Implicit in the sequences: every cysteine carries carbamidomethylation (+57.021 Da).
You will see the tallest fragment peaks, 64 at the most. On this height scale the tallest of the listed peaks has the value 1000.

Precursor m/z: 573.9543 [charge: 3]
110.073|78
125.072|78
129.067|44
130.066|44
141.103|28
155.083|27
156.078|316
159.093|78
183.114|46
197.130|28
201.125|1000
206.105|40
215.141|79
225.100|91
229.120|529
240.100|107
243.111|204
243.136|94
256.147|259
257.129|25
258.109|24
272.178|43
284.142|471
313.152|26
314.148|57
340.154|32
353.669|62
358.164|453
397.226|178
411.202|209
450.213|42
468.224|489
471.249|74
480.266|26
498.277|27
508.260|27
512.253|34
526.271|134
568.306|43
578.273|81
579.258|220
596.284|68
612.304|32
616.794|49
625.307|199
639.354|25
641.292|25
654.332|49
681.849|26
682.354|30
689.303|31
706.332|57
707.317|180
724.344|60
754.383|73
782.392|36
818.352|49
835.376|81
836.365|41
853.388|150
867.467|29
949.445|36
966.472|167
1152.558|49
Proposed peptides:
* DLELPWLEQQGPASH | 99%
Modified residues: none; Calculated mass: 1718.8264 Da; Explained intensity: 92%; Source protein: Gastrin (GAST, P01350); Location: 41-55; Precursor neutral mass: 1718.841 Da; Order not fixed by the main ion series: D1-L2
Fragment ions: 110.073 = immonium H, 155.083 = GP internal, 156.078 = y1, 159.093 = immonium W, 201.125 = a2, 206.105 = y4(2+), 215.141 = LE-CO internal, 225.100 = y2-H2O, 229.120 = b2, 240.100 = EQ-H2O internal, 243.111 = y2, 243.136 = LE internal, 256.147 = PW-CO internal, 258.109 = EQ internal, 284.142 = PW internal, 313.152 = GPAS internal, 314.148 = y3, 340.154 = b3-H2O, 353.669 = y7-H2O(2+), 358.164 = b3, 397.226 = LPW internal, 411.202 = y4, 450.213 = y5-H2O, 468.224 = y5, 471.249 = b4, 526.271 = ELPW internal, 568.306 = b5, 578.273 = y6-H2O, 579.258 = y6-NH3, 596.284 = y6, 616.794 = y11-NH3(2+), 625.307 = y11(2+), 654.332 = PWLEQ internal, 681.849 = y12(2+), 682.354 = y12(2+)+i, 706.332 = y7-H2O, 707.317 = y7-NH3, 724.344 = y7, 754.383 = b6, 782.392 = PWLEQQ internal, 835.376 = y8-H2O, 836.365 = y8-NH3, 853.388 = y8, 867.467 = b7, 949.445 = y9-NH3, 966.472 = y9, 1152.558 = y10

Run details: The sample originates from Homo sapiens. The spectra were recorded with HCD fragmentation.